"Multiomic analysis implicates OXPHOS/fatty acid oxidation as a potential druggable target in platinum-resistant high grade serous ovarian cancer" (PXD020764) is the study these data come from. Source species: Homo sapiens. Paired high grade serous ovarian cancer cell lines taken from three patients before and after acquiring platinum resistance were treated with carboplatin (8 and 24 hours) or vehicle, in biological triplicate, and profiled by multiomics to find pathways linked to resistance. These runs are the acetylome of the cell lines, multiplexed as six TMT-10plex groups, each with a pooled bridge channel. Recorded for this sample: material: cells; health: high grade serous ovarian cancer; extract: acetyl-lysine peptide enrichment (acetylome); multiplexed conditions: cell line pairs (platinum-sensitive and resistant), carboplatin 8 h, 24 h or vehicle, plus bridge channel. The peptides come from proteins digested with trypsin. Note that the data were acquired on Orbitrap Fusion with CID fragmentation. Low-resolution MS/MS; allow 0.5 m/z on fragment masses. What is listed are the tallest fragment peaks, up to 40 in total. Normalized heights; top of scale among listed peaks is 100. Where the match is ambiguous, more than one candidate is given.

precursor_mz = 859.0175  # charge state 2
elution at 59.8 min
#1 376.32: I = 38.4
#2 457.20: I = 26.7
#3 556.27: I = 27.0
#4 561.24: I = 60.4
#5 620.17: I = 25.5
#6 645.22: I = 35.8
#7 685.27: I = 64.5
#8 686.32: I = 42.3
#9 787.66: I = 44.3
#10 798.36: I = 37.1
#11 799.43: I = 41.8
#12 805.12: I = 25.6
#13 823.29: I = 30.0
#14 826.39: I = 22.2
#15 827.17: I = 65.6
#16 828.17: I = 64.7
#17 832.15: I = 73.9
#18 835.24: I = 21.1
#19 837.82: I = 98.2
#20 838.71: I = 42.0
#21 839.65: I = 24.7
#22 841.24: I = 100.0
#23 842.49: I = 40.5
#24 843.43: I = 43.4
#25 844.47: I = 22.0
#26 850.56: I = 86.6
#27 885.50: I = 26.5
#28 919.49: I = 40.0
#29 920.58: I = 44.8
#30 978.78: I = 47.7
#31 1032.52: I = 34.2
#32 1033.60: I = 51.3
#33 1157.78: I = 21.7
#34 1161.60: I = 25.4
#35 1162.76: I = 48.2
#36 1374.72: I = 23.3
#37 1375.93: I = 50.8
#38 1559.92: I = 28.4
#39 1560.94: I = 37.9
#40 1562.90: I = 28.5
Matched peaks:
m/z 376.32: y1
m/z 457.20: b2
m/z 556.27: b3
m/z 561.24: y3
m/z 685.27: b4
m/z 798.36: b5
m/z 885.50: b6
m/z 919.49: y6
m/z 1032.52: y7
m/z 1161.60: y8
m/z 1374.72: y10
Ranking: {"[TMT6plex]-INVELSTK[Acetyl]GQK[TMT6plex]": "confident"}
Modified residues: a TMT 6/10/11-plex tag on the N-terminus, acetylation on K8 and a TMT 6/10/11-plex tag on K11
Chemical formula: C70[13C]8H135N17[15N]2O23
Mass error: +1.0 ppm
Share of listed intensity explained: 24%
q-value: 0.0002
Source protein: RNA-binding protein 14 (RBM14, Q96PK6)
Residues: 142-152
Protein's organism: Homo sapiens
Measured neutral mass: 1716.020 Da
Order not fixed by the main ion series: T7-K8, G9-Q10